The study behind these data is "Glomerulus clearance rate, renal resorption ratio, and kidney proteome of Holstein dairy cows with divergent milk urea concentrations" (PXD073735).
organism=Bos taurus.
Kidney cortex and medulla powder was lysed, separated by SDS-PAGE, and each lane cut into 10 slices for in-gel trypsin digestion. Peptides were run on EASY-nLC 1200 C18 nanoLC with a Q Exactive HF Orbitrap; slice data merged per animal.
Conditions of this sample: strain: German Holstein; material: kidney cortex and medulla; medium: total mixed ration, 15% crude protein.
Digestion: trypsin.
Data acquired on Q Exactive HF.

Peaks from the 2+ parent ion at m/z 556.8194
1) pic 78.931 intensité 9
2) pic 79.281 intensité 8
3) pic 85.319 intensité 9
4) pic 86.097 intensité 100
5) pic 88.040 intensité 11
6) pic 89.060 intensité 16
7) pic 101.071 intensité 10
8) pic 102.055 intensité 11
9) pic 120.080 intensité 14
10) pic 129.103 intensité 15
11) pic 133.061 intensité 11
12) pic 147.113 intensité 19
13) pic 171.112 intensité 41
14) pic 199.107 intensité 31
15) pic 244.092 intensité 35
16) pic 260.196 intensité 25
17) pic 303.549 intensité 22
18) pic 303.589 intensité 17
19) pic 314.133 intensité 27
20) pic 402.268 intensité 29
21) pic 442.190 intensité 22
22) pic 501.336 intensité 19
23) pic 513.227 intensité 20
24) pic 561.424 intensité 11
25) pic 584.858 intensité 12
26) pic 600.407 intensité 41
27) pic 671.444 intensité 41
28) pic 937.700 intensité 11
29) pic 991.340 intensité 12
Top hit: [Formyl]-GIDQAVVAALK
Chance of being right: 90%
Modified residues: formylation on the N-terminus | Elemental formula: C49H85N13O16 | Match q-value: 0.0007 | Protein's organism: Bos taurus | Observed mass: 1111.624 Da
Ions assigned: immonium L/I 86.097; immonium D 88.040; immonium Q 101.071; y1-H2O 129.103; y1 147.113; a2 171.112; b2 199.107; internal DQ 244.092; y2 260.196; b3 314.133; y4 402.268; b4 442.190; y5 501.336; b5 513.227; y6 600.407; y7 671.444